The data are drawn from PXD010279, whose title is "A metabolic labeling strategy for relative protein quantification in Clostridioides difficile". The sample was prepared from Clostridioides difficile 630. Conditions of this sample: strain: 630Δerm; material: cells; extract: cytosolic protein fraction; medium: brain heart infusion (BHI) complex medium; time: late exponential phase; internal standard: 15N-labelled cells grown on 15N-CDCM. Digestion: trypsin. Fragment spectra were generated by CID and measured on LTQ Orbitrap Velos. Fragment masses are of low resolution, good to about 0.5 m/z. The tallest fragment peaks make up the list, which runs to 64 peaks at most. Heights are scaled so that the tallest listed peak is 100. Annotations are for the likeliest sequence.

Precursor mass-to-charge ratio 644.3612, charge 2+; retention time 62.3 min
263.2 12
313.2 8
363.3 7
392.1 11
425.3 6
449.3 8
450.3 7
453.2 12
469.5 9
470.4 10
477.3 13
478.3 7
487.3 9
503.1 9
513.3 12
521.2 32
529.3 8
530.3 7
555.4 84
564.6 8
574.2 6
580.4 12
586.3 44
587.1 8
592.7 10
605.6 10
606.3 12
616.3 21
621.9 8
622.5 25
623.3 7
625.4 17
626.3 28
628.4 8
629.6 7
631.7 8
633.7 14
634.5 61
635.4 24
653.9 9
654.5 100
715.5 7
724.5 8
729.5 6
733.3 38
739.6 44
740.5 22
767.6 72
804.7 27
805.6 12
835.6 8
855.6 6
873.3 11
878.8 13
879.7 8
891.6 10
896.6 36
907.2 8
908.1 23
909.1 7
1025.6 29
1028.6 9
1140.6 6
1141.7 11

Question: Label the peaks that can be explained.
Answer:
263.2,b2
392.1,b3
503.1,b4-H2O
513.3,y9(2+)
521.2,b4
555.4,y5
606.3,a5
616.3,b5-H2O
634.5,b5
654.5,y6
733.3,b6
767.6,y7
896.6,y8
1025.6,y9
1028.6,b9
1140.6,y10
1141.7,b10

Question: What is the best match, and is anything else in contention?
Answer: FDEEIVPVVIK
How sure: 0.99

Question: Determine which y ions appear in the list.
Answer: y5, y6, y7, y8, y9 and y10.

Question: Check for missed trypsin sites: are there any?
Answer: Count: 0.

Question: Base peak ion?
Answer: Peak at m/z 654.5, assigned y6: the last 6 residues (VPVVIK), charge 1+.